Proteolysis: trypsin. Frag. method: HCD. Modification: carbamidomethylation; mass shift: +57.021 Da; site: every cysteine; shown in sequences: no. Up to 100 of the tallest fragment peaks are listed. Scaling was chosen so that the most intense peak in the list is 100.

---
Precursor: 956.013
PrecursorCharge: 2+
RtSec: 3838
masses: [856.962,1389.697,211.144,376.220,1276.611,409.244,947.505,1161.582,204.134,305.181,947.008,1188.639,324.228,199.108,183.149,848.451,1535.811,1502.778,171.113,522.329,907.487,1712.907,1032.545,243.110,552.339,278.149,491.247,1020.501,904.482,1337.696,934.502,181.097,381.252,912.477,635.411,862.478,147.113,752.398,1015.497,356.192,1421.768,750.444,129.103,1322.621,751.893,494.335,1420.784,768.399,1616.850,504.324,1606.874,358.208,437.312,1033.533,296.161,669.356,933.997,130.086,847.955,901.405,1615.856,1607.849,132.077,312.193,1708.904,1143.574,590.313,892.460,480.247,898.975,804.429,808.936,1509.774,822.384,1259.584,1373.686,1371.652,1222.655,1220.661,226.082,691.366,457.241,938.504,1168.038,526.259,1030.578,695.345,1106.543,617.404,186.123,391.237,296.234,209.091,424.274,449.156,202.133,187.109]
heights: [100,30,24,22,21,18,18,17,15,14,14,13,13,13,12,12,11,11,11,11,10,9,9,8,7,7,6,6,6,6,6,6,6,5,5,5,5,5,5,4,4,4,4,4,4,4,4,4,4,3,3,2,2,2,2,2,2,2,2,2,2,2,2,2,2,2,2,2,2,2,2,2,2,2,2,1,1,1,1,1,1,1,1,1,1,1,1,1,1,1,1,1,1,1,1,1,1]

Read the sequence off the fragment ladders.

The neutral mass calculated from the precursor m/z 956.013 and charge 2+ is 1910.011 Da.

For the y series, read from the C-terminus and start from water plus a proton (19.018):
y1 147.113: +128.095 = K
y2 204.134: +57.021 = G
y3 305.181: +101.047 = T
y4 376.220: +71.039 = A
y5 491.247: +115.027 = D
y6 590.313: +99.066 = V
y7 691.366: +101.053 = T
y9 904.482: +213.116 = a gap consistent with G + R, or N + V
y10 1032.545: +128.063 = Q
y11 1161.582: +129.037 = E
y12 1276.611: +115.029 = D
y13 1389.697: +113.086 = L/I
y14 1502.778: +113.081 = L/I
y15 1615.856: +113.078 = L/I
y16 1712.907: +97.051 = P
The gap from the last y ion to the whole peptide (MH+) is 198.11, which corresponds to a gap consistent with P + T

b series from the N-terminal end, starting value H+ (1.007):
b2 199.108: +198.101 = a gap consistent with P + T
b3 296.161: +97.053 = P
b4 409.244: +113.083 = L/I
b5 522.329: +113.085 = L/I
b6 635.411: +113.082 = L/I
b7 750.444: +115.033 = D
b 1220.661: +470.217 = an unread stretch
b 1420.784: +200.123 = a gap consistent with L/I + S, or T + V
b 1535.811: +115.027 = D

What the steps support is (198.101 Da)PLLLDEQ(213.116 Da)TVDATGK; they leave the rest open. L stands for leucine or isoleucine, which have the same mass.

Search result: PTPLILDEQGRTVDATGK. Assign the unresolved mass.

The gap of 198.101 is PT, calculated 198.100.
The gap of 213.116 is GR, calculated 213.123.
The whole peptide comes to 1910.011 Da, against 1910.011 measured.

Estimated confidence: 99%
Peak labels:
ion	m/z
y(1)-H2O+	129.103
y(1)-NH3+	130.086
y(1)+	147.113
a(2)+	171.113
b(2)-H2O+	181.097
int PL-CO	183.149
y(2)-H2O+	186.123
y(2)-NH3+	187.109
b(2)+	199.108
y(2)+	204.134
int PL	211.144
b(3)-H2O+	278.149
b(3)+	296.161
y(3)+	305.181
int TPL	312.193
int PLI	324.228
y(4)-H2O+	358.208
y(4)+	376.220
a(4)+	381.252
b(4)-H2O+	391.237
b(4)+	409.244
int PLIL	437.312
y(5)+	491.247
a(5)+	494.335
b(5)-H2O+	504.324
b(5)+	522.329
int PLILD	552.339
y(6)+	590.313
b(6)-H2O+	617.404
b(6)+	635.411
y(7)+	691.366
y(13)++	695.345
b(7)+	750.444
y(14)++	751.893
y(14)++ iso1	752.398
b(14)++	768.399
y(16)-H2O++	847.955
y(16)-NH3++	848.451
y(16)++	856.962
y(17)-NH3++	898.975
y(9)+	904.482
y(17)++	907.487
precursor-H2O++	947.008
precursor-NH3++	947.505
y(10)+	1032.545
y(11)-H2O+	1143.574
y(11)+	1161.582
b(11)+	1220.661
y(12)-NH3+	1259.584
y(12)+	1276.611
y(13)+	1389.697
b(13)+	1420.784
y(14)+	1502.778
b(14)+	1535.811
y(15)+	1615.856
y(15)+ iso1	1616.850
y(16)+	1712.907